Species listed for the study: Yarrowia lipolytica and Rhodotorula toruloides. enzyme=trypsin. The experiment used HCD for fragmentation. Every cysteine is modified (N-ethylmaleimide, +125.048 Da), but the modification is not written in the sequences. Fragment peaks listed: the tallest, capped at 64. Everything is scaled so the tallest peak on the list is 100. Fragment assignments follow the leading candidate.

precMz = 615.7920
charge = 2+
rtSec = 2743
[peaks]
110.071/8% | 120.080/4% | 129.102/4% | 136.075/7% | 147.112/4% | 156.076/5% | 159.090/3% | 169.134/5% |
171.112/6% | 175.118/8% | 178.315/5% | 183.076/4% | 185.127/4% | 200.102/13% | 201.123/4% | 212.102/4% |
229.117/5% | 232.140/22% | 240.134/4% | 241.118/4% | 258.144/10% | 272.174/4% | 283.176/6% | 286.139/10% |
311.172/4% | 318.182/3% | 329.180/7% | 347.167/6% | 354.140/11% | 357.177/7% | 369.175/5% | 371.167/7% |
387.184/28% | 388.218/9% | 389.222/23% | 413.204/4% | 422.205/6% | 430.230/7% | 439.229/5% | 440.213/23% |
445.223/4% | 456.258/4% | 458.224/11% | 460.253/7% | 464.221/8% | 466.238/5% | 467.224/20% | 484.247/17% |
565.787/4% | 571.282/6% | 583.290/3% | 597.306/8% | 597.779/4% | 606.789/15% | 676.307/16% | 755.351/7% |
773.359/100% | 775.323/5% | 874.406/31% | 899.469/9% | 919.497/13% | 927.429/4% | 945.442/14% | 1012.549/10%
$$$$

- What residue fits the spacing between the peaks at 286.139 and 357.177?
  The distance between the peaks is 71.038, which fits the residue mass of alanine (A), 71.037.

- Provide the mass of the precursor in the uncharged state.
  With 1.00728 as the proton mass, (m/z − 1.00728) × 2 = 1229.569 Da.

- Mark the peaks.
  175.118,y1+ +R
232.140,y2+ +G
347.167,y3+ +N[Deamidated]
676.307,y6+ +PTM
773.359,y7+ +P
387.184,y7++
874.406,y8+ +T
945.442,y9+ +A
286.139,b3+ +DGL
357.177,b4+ +A
458.224,b5+ +T
755.351,y7-H2O+
927.429,y9-H2O+
464.221,y9-H2O++
440.213,b5-H2O+
258.144,a3+
329.180,a4+
430.230,a5+
606.789,prec-H2O++
171.112,GL internal
185.127,LA internal

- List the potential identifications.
    DGLATPPTMN[Deamidated]GR | 0.99

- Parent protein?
  Phosphatidylethanolamine N-methyltransferase (FGENESH: predicted gene_13.185, A0A0K3CLF7, Rhodotorula toruloides), residues 368 to 379 (not unique: other genes encoding it, 1).

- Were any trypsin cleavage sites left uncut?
  None present.